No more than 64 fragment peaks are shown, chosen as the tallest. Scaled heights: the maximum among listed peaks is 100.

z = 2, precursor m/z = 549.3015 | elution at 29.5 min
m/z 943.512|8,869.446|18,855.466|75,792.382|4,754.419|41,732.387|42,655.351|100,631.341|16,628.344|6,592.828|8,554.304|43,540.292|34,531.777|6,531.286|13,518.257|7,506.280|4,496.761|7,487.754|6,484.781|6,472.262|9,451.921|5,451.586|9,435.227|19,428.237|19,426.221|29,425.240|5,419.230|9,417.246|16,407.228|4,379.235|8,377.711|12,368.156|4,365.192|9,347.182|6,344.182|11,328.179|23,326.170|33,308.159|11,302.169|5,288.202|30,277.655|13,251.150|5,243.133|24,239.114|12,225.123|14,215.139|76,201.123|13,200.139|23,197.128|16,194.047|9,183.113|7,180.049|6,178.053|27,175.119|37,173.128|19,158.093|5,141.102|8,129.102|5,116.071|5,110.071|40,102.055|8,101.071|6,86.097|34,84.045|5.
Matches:
#1 ELTVTHEIR 99%
Mods: none
Formula: C47H80N14O16
Monoisotopic mass: 1096.5877 Da
Explained intensity: 68%
Protein match: Aldose 1-epimerase (RAM_43300, A0A9R0P693)
Position in protein: 134-142
Neutral mass: 1096.588 Da
Order taken from the database: none
Fragment matches:
| m/z | ion |
|---|---|
| 655.35 | y5+ |
| 215.14 | a2+ |
| 855.47 | y7+ |
| 554.30 | y4+ |
| 754.42 | y6+ |
| 110.07 | imm(H) |
| 175.12 | y1+ |
| 540.29 | p-H2O++ |
| 86.10 | imm(L/I) |
| 326.17 | b3-H2O+ |
| 288.20 | y2+ |
| 243.13 | b2+ |
| 328.18 | y5++ |
| 173.13 | internal-TV-CO |
| 428.24 | y7++ |
| 417.25 | y3+ |
| 225.12 | b2-H2O+ |
| 277.66 | y4++ |
| 201.12 | internal-TV |
| 239.11 | internal-TH |
| 377.71 | y6++ |
| 344.18 | b3+ |
| 419.23 | y7-H2O++ |
| 102.06 | a1+ |
| 183.11 | internal-TV-H2O |
| 484.78 | y8++ |
| 84.05 | imm(E-H2O) |
| 158.09 | y1-NH3+ |
| 425.24 | b4-H2O+ |
| 302.17 | internal-TVT |
| 368.16 | internal-THE |
| 792.38 | b7-H2O+ |
Likely co-fragmented peptide: GVAHTAANIDK, charge 2, m/z 548.79; its peaks: b4+ 365.19, y6+ 631.34, y7+ 732.39, y8+ 869.45

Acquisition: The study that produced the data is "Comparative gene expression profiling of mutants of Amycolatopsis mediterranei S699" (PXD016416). Biological source: Amycolatopsis mediterranei S699. Conditions of this sample: material: cells. Protein cleavage by trypsin. The instrument used was Q Exactive.